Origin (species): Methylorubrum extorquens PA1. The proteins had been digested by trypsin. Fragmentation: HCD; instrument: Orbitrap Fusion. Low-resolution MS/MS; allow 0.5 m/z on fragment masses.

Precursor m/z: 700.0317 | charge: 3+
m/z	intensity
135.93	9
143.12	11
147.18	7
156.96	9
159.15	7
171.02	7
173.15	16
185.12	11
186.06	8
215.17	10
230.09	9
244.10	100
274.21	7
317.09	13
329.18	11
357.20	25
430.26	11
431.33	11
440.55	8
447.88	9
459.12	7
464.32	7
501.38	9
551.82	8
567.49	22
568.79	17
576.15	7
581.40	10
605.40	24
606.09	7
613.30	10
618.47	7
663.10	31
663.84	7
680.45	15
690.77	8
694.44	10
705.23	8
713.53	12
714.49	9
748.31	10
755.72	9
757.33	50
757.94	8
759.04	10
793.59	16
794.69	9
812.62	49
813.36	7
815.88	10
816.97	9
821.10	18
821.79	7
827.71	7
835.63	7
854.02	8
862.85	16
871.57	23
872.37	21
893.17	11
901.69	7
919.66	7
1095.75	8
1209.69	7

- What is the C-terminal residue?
  Arginine (R)

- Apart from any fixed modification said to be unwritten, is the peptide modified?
  None to report.

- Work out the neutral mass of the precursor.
  2097.073 Da, where the mass equals 3 times (m/z − 1.00728).

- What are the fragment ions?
  y3 = 317.09, y3++ = 159.15, y4 = 430.26, y5 = 567.49, y6 = 680.45, y7 = 793.59, y12++ = 663.10, y13++ = 713.53, y15++ = 821.10, y16++ = 871.57, y16+++ = 581.40, b2 = 173.15, b3 = 244.10, b4 = 357.20, a4 = 329.18, precursor-H2O+++ = 694.44, y7 isotope = 794.69

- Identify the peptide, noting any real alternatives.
  DGAITQSTSDTEVILHLAAR [almost certain, 98%]

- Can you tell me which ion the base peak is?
  That's b3 at m/z 244.10, in other words the first 3 residues (DGA), charge 1+.

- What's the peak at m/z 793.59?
  The ion y7 accounts for m/z 793.59: the last 7 residues (ILHLAAR), charge 1+.